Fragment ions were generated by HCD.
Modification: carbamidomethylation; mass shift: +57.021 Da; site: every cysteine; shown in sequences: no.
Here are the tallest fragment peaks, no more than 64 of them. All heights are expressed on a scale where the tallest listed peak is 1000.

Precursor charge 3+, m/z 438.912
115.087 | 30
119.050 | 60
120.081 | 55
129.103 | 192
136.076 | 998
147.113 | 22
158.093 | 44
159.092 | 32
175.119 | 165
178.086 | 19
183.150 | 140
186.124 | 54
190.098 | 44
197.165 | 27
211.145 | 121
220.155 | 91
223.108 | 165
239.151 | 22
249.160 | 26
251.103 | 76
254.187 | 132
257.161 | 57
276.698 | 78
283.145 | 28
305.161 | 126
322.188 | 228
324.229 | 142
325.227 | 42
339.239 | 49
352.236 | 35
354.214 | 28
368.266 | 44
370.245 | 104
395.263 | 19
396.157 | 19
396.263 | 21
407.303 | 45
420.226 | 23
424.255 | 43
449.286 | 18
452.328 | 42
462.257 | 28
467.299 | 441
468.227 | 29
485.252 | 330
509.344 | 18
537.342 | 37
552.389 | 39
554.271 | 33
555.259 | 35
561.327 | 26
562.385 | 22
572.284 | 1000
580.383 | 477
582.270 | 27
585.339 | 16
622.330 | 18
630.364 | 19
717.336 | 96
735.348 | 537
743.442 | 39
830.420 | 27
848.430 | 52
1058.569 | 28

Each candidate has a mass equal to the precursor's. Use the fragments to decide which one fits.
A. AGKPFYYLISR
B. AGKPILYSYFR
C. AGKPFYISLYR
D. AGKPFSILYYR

AGKPILYSYFR, candidate B.

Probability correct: 0.99
Peak assignments: 572.284 = y4, 136.076 = Y immonium, 735.348 = y5, 580.383 = b6, 467.299 = b5, 485.252 = y3, 322.188 = y2, 223.108 = internal YS-CO, 175.119 = y1, 324.229 = internal PIL, 183.150 = internal PI-CO, 305.161 = y2-NH3, 211.145 = internal PI, 717.336 = y5-H2O, 251.103 = internal YS, 257.161 = b3, 120.081 = F immonium, 186.124 = internal GK, 848.430 = y6, 339.239 = internal KPI, 158.093 = y1-NH3, 743.442 = b7, 552.389 = a6, 555.259 = y4-NH3, 554.271 = y4-H2O, 468.227 = y3-NH3, 354.214 = b4, 1058.569 = y8, 830.420 = y6-H2O, 239.151 = b3-H2O, 396.263 = internal GKPI, 449.286 = b5-H2O